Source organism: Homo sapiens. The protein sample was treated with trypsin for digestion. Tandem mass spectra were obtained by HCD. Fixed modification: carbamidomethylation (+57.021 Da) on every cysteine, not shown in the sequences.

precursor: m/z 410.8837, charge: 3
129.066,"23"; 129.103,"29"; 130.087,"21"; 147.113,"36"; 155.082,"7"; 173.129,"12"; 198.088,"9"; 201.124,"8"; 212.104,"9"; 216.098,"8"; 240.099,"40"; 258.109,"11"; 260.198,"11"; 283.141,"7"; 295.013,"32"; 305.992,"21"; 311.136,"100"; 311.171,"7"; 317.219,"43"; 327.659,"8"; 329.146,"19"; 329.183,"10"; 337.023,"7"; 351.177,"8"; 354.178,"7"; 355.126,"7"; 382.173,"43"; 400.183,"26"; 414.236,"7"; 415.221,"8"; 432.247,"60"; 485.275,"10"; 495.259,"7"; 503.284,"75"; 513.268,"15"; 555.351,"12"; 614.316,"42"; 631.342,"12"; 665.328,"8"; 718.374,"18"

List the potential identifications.
* EQAALSQAN[Deamidated]GIK (confidence 0.99)

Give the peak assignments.
y1-H2O+ 129.103, y1-NH3+ 130.087, y1+ 147.113, internal LS-CO 173.129, internal SQ-H2O 198.088, internal LS 201.124, internal SQ 216.098, b2-H2O+ 240.099, b2+ 258.109, y2+ 260.198, b3-H2O+ 311.136, internal LSQ-H2O 311.171, y3+ 317.219, b3+ 329.146, internal LSQ 329.183, y7-NH3++ 351.177, b4-H2O+ 382.173, b4+ 400.183, y4-H2O+ 414.236, y4-NH3+ 415.221, y4+ 432.247, a5+ 485.275, b5-H2O+ 495.259, y5+ 503.284, b5+ 513.268, y6-NH3+ 614.316, y6+ 631.342, y7+ 718.374

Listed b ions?
b2, b3, b4 and b5.

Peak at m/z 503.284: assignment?
Peak m/z 503.284 -> y5+: the last 5 residues (ANGIK), charge 1+.

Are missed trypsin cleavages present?
Zero missed sites.